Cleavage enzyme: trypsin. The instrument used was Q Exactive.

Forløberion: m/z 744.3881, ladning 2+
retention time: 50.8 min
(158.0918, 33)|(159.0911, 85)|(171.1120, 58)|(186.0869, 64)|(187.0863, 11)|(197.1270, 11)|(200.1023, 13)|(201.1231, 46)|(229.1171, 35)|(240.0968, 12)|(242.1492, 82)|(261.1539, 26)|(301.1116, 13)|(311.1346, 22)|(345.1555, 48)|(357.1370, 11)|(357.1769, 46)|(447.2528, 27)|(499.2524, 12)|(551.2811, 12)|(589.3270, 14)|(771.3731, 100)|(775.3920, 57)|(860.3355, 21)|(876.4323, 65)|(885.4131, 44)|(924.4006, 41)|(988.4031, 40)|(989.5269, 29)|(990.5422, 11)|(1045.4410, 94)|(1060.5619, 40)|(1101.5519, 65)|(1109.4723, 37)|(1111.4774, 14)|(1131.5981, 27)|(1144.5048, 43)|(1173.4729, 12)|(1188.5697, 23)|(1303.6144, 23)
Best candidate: VEQAALTGEAASVNK (99%)
Modifications: none; Chemical formula: C62H106N18O24; Calculated monoisotopic mass: 1486.7627 Da; Explained intensity: 29%; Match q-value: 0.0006; Order not shown by the fragments: V1-E2, G8-E9, S12-V13, N14-K15
Fragment assignments: 876.4323 [y9], 775.3920 [y8], 201.1231 [a2], 357.1769 [b3], 1060.5619 [y11], 229.1171 [b2], 989.5269 [y10], 1131.5981 [y12], 447.2528 [y4], 261.1539 [y2], 589.3270 [y6], 499.2524 [b5]